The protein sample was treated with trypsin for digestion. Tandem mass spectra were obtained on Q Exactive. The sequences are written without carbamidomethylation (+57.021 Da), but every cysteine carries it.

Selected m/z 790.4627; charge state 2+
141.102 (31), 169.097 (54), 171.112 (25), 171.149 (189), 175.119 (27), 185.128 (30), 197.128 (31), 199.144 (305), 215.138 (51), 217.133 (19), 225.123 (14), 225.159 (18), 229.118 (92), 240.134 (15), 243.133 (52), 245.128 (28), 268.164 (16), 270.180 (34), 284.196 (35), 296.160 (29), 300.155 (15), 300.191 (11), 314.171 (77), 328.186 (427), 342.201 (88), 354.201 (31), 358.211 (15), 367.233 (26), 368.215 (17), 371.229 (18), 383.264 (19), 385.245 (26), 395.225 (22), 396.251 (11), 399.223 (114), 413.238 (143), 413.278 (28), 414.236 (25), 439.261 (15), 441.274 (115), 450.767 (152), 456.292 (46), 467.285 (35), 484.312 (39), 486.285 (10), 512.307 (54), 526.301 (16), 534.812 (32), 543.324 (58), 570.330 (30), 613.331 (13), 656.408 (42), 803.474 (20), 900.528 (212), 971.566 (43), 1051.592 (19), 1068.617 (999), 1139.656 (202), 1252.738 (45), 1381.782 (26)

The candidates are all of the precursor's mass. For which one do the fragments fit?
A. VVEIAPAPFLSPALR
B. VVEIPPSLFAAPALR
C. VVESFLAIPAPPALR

The answer is A, VVEIAPAPFLSPALR. b and y ions matched: 19 for A, 9 for B and 6 for C.

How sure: 99%
Interpreted peaks: AP-28 internal = 141.102, AP internal = 169.097, a2 = 171.149, y1 = 175.119, IA internal = 185.128, b2 = 199.144, EI-28 internal = 215.138, PF-28 internal = 217.133, EI-18 internal = 225.123, VE internal = 229.118, APA internal = 240.134, EI internal = 243.133, PF internal = 245.128, EIA-18 internal = 296.160, a3 = 300.191, EIA internal = 314.171, b3 = 328.186, VEI internal = 342.201, PFL internal = 358.211, VEIA internal = 413.238, a4 = 413.278, y4-17 = 439.261, b4 = 441.274, y8^2+ = 450.767, y4 = 456.292, a5 = 484.312, y9^2+ = 486.285, b5 = 512.307, y5-17 = 526.301, y10^2+ = 534.812, y5 = 543.324, y11^2+ = 570.330, PAPFLS internal = 613.331, y6 = 656.408, y7 = 803.474, y8 = 900.528, y9 = 971.566, y10-17 = 1051.592, y10 = 1068.617, y11 = 1139.656, y12 = 1252.738, y13 = 1381.782